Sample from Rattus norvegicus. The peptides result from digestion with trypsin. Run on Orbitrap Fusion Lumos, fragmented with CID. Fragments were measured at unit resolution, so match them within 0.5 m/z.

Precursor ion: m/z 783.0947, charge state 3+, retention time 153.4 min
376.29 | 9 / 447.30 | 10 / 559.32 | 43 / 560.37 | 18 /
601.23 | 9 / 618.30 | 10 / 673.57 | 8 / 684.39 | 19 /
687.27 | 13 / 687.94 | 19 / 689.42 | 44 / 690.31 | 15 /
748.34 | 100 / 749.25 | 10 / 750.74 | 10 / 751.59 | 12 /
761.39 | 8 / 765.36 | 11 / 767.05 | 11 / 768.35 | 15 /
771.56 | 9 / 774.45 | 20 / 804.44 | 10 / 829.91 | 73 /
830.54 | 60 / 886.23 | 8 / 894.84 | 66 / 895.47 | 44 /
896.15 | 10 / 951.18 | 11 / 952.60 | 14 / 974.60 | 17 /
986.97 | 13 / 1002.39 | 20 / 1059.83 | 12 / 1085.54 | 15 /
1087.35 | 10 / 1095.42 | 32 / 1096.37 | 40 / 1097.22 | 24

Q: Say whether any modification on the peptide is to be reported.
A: Yes: a TMT 6/10/11-plex tag on the N-terminus and a TMT 6/10/11-plex tag on K17.

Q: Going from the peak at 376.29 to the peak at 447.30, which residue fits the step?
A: The interval measures 71.01 and matches alanine (A), residue mass 71.04.

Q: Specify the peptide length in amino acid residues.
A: 17 residues in total.

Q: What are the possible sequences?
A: (+229.16)-DVDSTVIREEGIDELAK(+229.16)
Confidence: very high
Competing matches: -

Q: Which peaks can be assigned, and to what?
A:
376.29 → y1
447.30 → y2
559.32 → b3
618.30 → a4
687.27 → b10²⁺
689.42 → y4
690.31 → y4 M+1
751.59 → y11²⁺
804.44 → y5
829.91 → b13²⁺
895.47 → y14²⁺
951.18 → b15²⁺
952.60 → y15²⁺
974.60 → y7
986.97 → b16²⁺
1002.39 → y16²⁺

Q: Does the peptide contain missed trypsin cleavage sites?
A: The number of missed sites is 1: after R8.

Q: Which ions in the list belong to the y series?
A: y1, y2, y4, y5, y7, y11, y14, y15 and y16.

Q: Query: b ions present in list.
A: b3, b10, b13, b15 and b16.

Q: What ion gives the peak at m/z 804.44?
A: Peak m/z 804.44 -> y5: the last 5 residues (DELAK), charge 1+.